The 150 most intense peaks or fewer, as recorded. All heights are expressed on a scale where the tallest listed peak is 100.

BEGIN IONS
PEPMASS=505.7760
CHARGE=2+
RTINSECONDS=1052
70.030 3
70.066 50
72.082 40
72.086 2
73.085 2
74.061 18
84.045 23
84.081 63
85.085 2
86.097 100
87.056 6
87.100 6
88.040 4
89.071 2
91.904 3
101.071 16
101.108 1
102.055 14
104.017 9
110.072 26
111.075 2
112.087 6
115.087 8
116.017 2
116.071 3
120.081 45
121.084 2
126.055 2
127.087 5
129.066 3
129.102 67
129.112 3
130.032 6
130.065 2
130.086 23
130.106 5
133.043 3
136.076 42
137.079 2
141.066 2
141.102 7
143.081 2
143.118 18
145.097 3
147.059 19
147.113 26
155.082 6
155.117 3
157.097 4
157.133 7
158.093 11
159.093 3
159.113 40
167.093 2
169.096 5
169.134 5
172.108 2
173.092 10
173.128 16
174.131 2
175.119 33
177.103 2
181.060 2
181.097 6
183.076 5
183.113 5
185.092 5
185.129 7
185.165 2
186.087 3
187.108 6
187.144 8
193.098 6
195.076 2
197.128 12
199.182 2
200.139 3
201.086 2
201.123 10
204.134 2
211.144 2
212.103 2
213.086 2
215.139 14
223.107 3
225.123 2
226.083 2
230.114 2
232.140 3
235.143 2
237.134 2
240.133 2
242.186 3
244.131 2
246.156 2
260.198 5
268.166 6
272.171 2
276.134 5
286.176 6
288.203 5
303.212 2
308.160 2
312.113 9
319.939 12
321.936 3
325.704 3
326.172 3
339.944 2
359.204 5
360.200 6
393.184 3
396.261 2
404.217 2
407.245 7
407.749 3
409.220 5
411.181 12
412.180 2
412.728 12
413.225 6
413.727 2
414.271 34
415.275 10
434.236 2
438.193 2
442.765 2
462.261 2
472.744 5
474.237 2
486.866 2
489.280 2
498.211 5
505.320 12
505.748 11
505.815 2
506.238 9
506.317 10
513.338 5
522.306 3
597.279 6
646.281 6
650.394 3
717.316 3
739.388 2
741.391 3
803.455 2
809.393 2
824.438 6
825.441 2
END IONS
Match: SVC(pam)HVPGLK [fairly high]
Theoretical neutral mass: 1009.5379 Da
Explained intensity: 46%
Bonds covered: 7 of 8
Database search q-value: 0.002
Precursor neutral mass: 1009.537 Da
Fragment ions: 70.066 immonium P, 72.082 immonium V, 73.085 immonium V M+1, 84.081 immonium K-NH3, 85.085 immonium K-NH3 M+1, 86.097 immonium L/I, 87.100 immonium L/I M+1, 101.108 immonium K, 110.072 immonium H, 111.075 immonium H M+1, 129.102 y1-H2O+, 130.086 y1-NH3+, 147.113 y1+, 159.113 a2+, 169.096 b2-H2O+, 187.108 b2+, 242.186 y2-H2O+, 260.198 y2+, 268.166 int PGL, 325.704 y6++, 396.261 y4-H2O+, 404.217 y7-NH3++, 411.181 int VC(pam)H, 412.728 y7++, 414.271 y4+, 415.275 y4+ M+1, 462.261 y8++, 498.211 b4+, 513.338 y5+, 597.279 b5+, 650.394 y6+, 824.438 y7+, 825.441 y7+ M+1

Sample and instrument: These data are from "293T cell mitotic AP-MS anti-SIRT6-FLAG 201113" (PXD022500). The origin of the sample is Homo sapiens. Recorded for this sample: strain: HEK293T; material: cells; treatment: paclitaxel (mitotic arrest); time: mitosis; medium: DMEM with 10% fetal bovine serum; extract: anti-FLAG immunoprecipitation, in-gel digest. The proteins were cleaved with trypsin. Acquired on Q Exactive HF with HCD.